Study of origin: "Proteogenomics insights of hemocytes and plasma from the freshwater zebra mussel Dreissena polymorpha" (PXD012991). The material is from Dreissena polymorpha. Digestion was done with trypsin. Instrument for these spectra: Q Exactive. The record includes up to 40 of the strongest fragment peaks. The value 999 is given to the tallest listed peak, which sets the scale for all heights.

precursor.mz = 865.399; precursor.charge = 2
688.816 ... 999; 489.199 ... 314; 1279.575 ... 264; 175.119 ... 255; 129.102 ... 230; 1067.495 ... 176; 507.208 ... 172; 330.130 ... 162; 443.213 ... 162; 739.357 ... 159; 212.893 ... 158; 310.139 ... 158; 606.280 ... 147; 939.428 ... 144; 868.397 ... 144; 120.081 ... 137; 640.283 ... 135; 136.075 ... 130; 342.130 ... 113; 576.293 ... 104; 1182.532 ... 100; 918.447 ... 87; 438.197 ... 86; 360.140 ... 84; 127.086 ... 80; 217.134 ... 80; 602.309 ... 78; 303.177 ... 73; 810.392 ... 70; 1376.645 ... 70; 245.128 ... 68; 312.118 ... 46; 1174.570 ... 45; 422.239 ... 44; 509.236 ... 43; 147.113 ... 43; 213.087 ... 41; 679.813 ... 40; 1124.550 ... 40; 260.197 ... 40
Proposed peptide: [Gln->pyro-Glu]-QELPPDQAEYC[Carbamidomethyl]IQR
How sure: confident, 99%
Elemental formula: C74H112N20O26S
Monoisotopic mass: 1728.7777 Da
Share of listed intensity explained: 53%
Cleavages seen: 10 of 13
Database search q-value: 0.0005
Protein: F-actin cross-linking protein (DPMN_090261, A0A9D4KXE1)
Protein positions: 848-861
Peak annotations:
688.816 ... 999 y11^2; 489.199 ... 314 ?; 1279.575 ... 264 y10; 175.119 ... 255 y1; 129.102 ... 230 ?; 1067.495 ... 176 y8; 507.208 ... 172 ?; 330.130 ... 162 ?; 443.213 ... 162 ?; 739.357 ... 159 y5; 212.893 ... 158 ?; 310.139 ... 158 PPD internal; 606.280 ... 147 ?; 939.428 ... 144 y7; 868.397 ... 144 y6; 120.081 ... 137 ?; 640.283 ... 135 ?; 136.075 ... 130 Y immonium; 342.130 ... 113 ?; 576.293 ... 104 y4; 1182.532 ... 100 y9; 918.447 ... 87 ?; 438.197 ... 86 PPDQ internal; 360.140 ... 84 ?; 127.086 ... 80 ?; 217.134 ... 80 ?; 602.309 ... 78 ?; 303.177 ... 73 y2; 810.392 ... 70 ?; 1376.645 ... 70 ?; 245.128 ... 68 ?; 312.118 ... 46 ?; 1174.570 ... 45 ?; 422.239 ... 44 ?; 509.236 ... 43 PPDQA internal; 147.113 ... 43 ?; 213.087 ... 41 a2; 679.813 ... 40 y11-H2O^2; 1124.550 ... 40 ?; 260.197 ... 40 ?